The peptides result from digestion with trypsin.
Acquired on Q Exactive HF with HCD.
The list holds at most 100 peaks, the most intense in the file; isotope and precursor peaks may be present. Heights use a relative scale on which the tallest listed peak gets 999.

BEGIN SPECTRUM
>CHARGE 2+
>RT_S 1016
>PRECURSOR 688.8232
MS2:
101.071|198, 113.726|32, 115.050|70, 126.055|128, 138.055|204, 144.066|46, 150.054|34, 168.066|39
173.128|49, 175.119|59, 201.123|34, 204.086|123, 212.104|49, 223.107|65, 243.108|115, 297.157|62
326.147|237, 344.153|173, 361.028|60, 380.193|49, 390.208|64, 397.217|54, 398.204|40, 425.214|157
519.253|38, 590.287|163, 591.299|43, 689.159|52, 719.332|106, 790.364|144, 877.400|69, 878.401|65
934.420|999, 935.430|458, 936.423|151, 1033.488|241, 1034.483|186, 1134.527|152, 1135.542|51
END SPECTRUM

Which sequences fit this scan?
{"GGQTVGSAEAESQR": "99%"}

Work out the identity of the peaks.
175.119 -> y1; 390.208 -> y3; 519.253 -> y4; 590.287 -> y5; 719.332 -> y6; 790.364 -> y7; 877.400 -> y8; 934.420 -> y9; 1033.488 -> y10; 1134.527 -> y11; 115.050 -> b2; 243.108 -> b3; 344.153 -> b4; 326.147 -> b4-H2O; 425.214 -> b5-H2O; 173.128 -> int(TV-CO); 201.123 -> int(TV); 101.071 -> immonium Q; 878.401 -> y8 isotope; 935.430 -> y9 isotope; 1034.483 -> y10 isotope

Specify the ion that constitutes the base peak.
m/z 934.420 represents y9, namely the last 9 residues (GSAEAESQR), charge 1+.

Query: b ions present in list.
b2, b3 and b4.